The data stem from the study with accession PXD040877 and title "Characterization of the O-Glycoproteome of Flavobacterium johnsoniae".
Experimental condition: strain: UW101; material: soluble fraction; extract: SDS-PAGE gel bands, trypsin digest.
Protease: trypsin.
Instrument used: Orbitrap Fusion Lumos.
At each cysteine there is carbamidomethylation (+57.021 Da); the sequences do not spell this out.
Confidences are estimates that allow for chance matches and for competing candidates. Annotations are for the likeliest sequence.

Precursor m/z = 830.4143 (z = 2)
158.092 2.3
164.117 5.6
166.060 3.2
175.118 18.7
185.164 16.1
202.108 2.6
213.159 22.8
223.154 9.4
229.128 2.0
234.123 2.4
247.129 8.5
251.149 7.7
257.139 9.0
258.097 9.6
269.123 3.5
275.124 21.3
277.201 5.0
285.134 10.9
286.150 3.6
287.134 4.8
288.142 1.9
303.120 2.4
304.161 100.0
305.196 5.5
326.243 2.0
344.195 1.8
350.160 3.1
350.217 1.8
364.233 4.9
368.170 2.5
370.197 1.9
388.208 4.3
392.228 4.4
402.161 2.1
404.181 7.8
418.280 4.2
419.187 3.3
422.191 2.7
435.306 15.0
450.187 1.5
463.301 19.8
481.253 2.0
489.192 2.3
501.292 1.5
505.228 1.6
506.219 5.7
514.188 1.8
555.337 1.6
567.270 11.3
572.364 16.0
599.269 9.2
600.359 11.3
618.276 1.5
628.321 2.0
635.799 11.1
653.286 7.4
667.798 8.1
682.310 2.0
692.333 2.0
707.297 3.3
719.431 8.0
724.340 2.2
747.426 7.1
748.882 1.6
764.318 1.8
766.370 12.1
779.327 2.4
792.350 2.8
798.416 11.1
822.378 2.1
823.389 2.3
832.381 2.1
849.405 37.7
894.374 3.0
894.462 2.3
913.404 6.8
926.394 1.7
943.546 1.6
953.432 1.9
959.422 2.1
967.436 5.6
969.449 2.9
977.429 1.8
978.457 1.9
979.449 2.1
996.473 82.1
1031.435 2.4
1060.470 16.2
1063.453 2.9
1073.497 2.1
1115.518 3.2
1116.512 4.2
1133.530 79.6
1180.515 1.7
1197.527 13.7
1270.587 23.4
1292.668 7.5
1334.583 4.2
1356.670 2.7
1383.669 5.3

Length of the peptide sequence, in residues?
Peptide length = 13 residues.

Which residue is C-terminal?
Arginine [R].

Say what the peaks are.
y_1 +R = 175.118 | y_2 +E = 304.161 | y_3 +D = 419.187 | y_4 +S = 506.219 | y_5 +F = 653.286 | y_6 +L = 766.370 | y_7 +M[Oxidation] = 913.404 | y_8 +F = 1060.470 | y_9 +H = 1197.527 | y_9++ = 599.269 | y_10 +H = 1334.583 | y_10++ = 667.798 | y_11++ +I = 724.340 | b_2 +VL = 213.159 | b_3 +I = 326.243 | b_4 +H = 463.301 | b_5 +H = 600.359 | b_6 +F = 747.426 | b_7 +M[Oxidation] = 894.462 | b_11 = 1356.670 | y_1-NH3 = 158.092 | y_2-H2O = 286.150 | y_2-NH3 = 287.134 | y_3-NH3 = 402.161 | y_4-NH3 = 489.192 | y_7-CH4SO = 849.405 | y_8-CH4SO = 996.473 | y_9-CH4SO = 1133.530 | y_9-NH3 = 1180.515 | y_9-CH4SO++ = 567.270 | y_10-CH4SO = 1270.587 | y_10-CH4SO++ = 635.799 | y_11-CH4SO = 1383.669 | b_8-CH4SO = 943.546 | b_11-CH4SO = 1292.668 | a_2 = 185.164 | a_4 = 435.306 | a_5 = 572.364 | a_6 = 719.431 | prec-CH4SO++ = 798.416 | internal LIH = 364.233 | internal IHH = 388.208 | internal HHF = 422.191 | internal LIHH = 501.292

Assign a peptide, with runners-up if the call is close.
VLIHHFM[Oxidation]LFSDER - 99%

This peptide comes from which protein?
DNA-directed RNA polymerase subunit alpha (rpoA, A5FN15), residues 220 to 232.

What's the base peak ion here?
The identity of the m/z 304.161 peak is y_2: the last 2 residues (ER), charge 1+.